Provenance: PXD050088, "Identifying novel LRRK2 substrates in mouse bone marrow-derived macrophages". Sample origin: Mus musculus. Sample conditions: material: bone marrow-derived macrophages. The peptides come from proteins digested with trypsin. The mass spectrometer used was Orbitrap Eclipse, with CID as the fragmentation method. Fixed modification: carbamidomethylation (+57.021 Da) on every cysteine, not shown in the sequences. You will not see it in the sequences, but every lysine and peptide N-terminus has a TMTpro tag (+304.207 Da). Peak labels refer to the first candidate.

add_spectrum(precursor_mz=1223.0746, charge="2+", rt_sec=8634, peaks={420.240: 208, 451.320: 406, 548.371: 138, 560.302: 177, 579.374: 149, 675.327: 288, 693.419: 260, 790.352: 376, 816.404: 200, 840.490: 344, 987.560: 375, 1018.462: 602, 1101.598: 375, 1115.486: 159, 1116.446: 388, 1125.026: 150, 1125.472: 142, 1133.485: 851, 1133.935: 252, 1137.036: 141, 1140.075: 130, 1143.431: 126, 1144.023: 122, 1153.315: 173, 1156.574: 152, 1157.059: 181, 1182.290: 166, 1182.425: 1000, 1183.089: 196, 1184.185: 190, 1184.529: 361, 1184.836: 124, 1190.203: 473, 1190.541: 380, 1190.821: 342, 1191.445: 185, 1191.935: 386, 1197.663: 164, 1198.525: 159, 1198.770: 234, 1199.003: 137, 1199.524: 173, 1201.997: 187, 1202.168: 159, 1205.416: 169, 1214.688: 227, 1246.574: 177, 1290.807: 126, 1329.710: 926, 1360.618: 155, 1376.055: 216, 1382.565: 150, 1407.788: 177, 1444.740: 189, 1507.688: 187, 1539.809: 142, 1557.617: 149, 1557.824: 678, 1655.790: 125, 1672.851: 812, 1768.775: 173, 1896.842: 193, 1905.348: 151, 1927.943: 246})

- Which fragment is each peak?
  451.320 y1 | 579.374 y2 | 693.419 y3 | 840.490 y4 | 987.560 y5 | 1101.598 y6 | 1214.688 y7 | 1329.710 y8 | 1444.740 y9 | 1557.824 y10 | 1672.851 y11 | 420.240 b1 | 1116.446 b7 | 1197.663 y7-NH3 | 1539.809 y10-H2O | 1927.943 y14-H3PO4 | 560.302 b3-H3PO4 | 675.327 b4-H3PO4 | 790.352 b5-H3PO4 | 1018.462 b7-H3PO4 | 1133.485 b8-H3PO4 | 1246.574 b9-H3PO4 | 1360.618 b10-H3PO4 | 1507.688 b11-H3PO4 | 1896.842 b14-H3PO4

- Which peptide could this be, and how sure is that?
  {"DAS(ph)DDLDDLNFFNQK": "high, 99%"}

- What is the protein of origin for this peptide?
  Eukaryotic translation initiation factor 2 subunit 2 (Eif2s2, Q99L45), residues 65 to 79.

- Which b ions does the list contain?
  b1 and b7.

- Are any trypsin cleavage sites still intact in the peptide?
  It has none.

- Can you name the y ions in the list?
  y1, y2, y3, y4, y5, y6, y7, y8, y9, y10 and y11.